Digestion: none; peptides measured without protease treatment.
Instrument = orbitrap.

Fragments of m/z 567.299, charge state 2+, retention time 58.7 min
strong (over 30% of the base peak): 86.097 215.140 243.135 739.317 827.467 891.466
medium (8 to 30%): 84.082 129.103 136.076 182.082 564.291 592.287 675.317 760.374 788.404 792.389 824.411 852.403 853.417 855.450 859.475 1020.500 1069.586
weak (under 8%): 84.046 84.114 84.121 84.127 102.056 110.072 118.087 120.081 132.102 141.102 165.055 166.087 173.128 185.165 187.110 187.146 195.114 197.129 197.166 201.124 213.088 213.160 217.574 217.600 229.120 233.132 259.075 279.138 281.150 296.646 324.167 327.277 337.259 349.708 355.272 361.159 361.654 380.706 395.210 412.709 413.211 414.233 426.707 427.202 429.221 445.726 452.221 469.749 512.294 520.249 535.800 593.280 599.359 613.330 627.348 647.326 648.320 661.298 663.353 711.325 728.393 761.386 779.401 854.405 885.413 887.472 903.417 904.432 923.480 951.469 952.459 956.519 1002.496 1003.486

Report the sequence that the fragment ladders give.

Neutral precursor mass: 1132.583 Da, from m/z 567.299 at charge 2+.

y-ion ladder, read starting at the C-terminus, from H2O plus a proton (19.018):
y1 132.102: +113.084 = L/I
y2 279.138: +147.036 = M(+15.99)
y? 663.353: +384.215 = residues left unassigned
y? 792.389: +129.036 = E
y? 891.466: +99.077 = V
y? 1020.500: +129.034 = E
Whole peptide (MH+) minus the last y ion: 113.09 = L/I

With a proton (1.007) as the starting point, the b ladder from the N-terminus reads:
b2 243.135: +242.128 = possibly E + L/I, or K + N (order not shown)
b? 627.348: +384.213 = residues left unassigned
b? 855.450: +228.102 = possibly D + L/I, or E + V, or M + P, or N + N (order not shown)
b? 1002.496: +147.046 = M(+15.99)
The whole peptide (MH+ - H2O) lies 113.08 above the last b ion, matching L/I

The complement of y 663.353 lies 156.10 from b 627.348: R

Result: LEVER[228.102 Da]M[+15.9949]L, incomplete where a mass is shown. L = Leu or Ile.

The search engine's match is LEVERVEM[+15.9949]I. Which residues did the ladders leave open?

Gap 228.102 -> VE (228.111)
Total: 1132.580 Da calculated, 1132.583 Da from the precursor.

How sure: confident, 99%
Peak annotations: {"imm E-H2O": 84.046, "imm L/I": 86.097, "imm E": 102.056, "y1+": 132.102, "EV-CO internal": 201.124, "a2+": 215.140, "EV internal": 229.120, "b2+": 243.135, "y2+": 279.138, "b5+": 627.348, "y5+": 663.353, "y6-CH4SO+": 728.393, "y6+": 792.389, "a7+": 827.467, "b7+": 855.450, "y7+": 891.466, "b8+": 1002.496, "y8-NH3+": 1003.486, "y8+": 1020.500}